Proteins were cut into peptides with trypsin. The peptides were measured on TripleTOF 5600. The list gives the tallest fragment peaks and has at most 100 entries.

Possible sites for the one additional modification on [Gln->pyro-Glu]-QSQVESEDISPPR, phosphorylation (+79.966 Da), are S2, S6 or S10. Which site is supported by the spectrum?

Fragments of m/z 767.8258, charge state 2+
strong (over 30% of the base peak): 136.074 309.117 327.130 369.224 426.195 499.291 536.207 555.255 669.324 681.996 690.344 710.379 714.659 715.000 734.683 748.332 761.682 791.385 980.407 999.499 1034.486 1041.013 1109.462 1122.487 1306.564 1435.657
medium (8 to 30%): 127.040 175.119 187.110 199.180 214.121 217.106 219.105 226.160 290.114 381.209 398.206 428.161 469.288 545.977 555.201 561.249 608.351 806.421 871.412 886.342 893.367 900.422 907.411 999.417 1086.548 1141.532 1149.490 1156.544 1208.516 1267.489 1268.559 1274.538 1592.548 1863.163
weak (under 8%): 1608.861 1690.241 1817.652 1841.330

[Gln->pyro-Glu]-QSQVESEDIS[Phospho]PPR, modified at S10. Agreement with b8 at 886.342, y7 at 893.367 and b9 at 999.417 is found for S10 but not for S6. What is seen for b3 at 327.130, b4 at 426.195 and y8 at 980.407 fits S10 and does not fit S2.

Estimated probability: 99%
Explained peaks:
175.119: y1
309.117: b3-18
327.130: b3
369.224: y3
398.206: y7-98^2
426.195: b4
886.342: b8
893.367: y7
980.407: y8
999.417: b9
1109.462: y9
1208.516: y10